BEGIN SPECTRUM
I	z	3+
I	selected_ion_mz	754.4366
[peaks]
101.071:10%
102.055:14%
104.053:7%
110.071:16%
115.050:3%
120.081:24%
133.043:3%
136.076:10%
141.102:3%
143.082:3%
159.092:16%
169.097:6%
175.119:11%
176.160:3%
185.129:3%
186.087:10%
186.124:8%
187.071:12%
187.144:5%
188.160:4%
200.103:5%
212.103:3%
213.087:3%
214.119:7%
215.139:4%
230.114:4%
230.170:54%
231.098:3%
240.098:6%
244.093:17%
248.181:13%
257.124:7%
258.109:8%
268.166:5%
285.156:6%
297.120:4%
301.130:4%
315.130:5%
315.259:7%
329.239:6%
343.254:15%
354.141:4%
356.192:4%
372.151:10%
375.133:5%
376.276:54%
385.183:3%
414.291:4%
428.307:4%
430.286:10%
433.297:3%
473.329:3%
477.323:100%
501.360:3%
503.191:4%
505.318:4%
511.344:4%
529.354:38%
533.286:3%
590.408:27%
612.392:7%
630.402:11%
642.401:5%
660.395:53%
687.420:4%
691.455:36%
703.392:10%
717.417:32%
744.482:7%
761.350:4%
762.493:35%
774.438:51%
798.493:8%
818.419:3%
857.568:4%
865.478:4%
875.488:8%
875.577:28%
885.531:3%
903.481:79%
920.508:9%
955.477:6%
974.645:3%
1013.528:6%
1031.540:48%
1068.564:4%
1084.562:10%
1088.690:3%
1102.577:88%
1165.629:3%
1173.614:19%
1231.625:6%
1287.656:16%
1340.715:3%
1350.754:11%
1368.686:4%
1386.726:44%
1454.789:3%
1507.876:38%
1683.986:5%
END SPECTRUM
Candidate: [TMT6plex]-ISVMGGEQAANVLATITK[TMT6plex]
Confidence: high, 99%
Monoisotopic mass: 2260.2866 Da
Share of listed intensity explained: 77%
Protein's organism: Homo sapiens
Stretches of unproven order: none
Fragment ions: [(101.071, "imm. Q"), (102.055, "imm. E"), (104.053, "imm. M"), (115.050, "internal GG"), (143.082, "internal AA"), (185.129, "internal LA"), (186.087, "internal AN"), (186.124, "internal NV-CO"), (187.071, "internal GE"), (187.144, "internal TI-CO"), (200.103, "internal QA"), (214.119, "internal NV"), (215.139, "internal TI"), (230.114, "internal EQ-CO"), (230.170, "whole tag"), (240.098, "internal EQ-H2O"), (244.093, "internal GGE"), (257.124, "internal AAN"), (258.109, "internal EQ"), (285.156, "internal ANV"), (297.120, "internal GEQ-H2O"), (315.130, "internal GEQ"), (315.259, "a1"), (343.254, "b1"), (356.192, "internal AANV"), (372.151, "internal GGEQ"), (375.133, "internal MGGE"), (376.276, "y1"), (385.183, "internal QAAN"), (430.286, "b2"), (477.323, "y2"), (501.360, "a3"), (511.344, "b3-H2O"), (529.354, "b3"), (590.408, "y3"), (660.395, "b4"), (691.455, "y4"), (717.417, "b5"), (744.482, "y5-H2O"), (762.493, "y5"), (774.438, "b6"), (857.568, "y6-H2O"), (875.488, "a7"), (875.577, "y6"), (903.481, "b7"), (974.645, "y7"), (1013.528, "b8-H2O"), (1031.540, "b8"), (1084.562, "b9-H2O"), (1088.690, "y8"), (1102.577, "b9"), (1173.614, "b10"), (1287.656, "b11"), (1386.726, "b12")]

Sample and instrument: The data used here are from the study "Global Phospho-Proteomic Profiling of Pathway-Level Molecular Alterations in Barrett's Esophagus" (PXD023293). The sample derives from Homo sapiens. Experimental condition: material: esophageal biopsy; multiplexed: Barrett's esophagus, paired adjacent normal and non-Barrett's control biopsies. Protein cleavage by trypsin. Acquisition instrument: Q Exactive HF-X. Fragment peaks have been charge-reduced to 1+ wherever their charge could be determined.